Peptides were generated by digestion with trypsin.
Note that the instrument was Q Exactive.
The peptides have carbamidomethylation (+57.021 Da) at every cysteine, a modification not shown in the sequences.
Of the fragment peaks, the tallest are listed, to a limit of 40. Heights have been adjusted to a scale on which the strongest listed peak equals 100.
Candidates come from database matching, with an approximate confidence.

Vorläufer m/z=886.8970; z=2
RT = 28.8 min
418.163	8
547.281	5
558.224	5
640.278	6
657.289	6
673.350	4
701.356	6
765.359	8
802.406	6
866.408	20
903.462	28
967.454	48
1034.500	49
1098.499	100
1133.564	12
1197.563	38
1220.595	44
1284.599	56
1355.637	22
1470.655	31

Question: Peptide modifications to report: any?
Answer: Yes. What should be reported: oxidation on M12.

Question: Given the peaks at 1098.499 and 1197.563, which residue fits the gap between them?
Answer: With a residue mass of 99.068, valine (V) matches the gap of 99.064.

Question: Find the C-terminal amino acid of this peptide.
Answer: R, that is, arginine.

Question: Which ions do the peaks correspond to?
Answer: y5 at 547.281, y7 at 765.359, y8 at 866.408, y9 at 967.454, y10 at 1098.499, y11 at 1197.563, y12 at 1284.599, y13 at 1355.637, y14 at 1470.655, b4 at 418.163, y8-CH4SO at 802.406, y9-CH4SO at 903.462, y10-CH4SO at 1034.500, y11-CH4SO at 1133.564, y12-CH4SO at 1220.595, b6-H2O at 558.224, b7-H2O at 657.289

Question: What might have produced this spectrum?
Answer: NSTDASVMTTAM(ox)SGVER
Match confidence: 99%

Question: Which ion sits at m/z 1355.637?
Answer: Identity of m/z 1355.637: y13 - the last 13 residues (ASVMTTAMSGVER), charge 1+.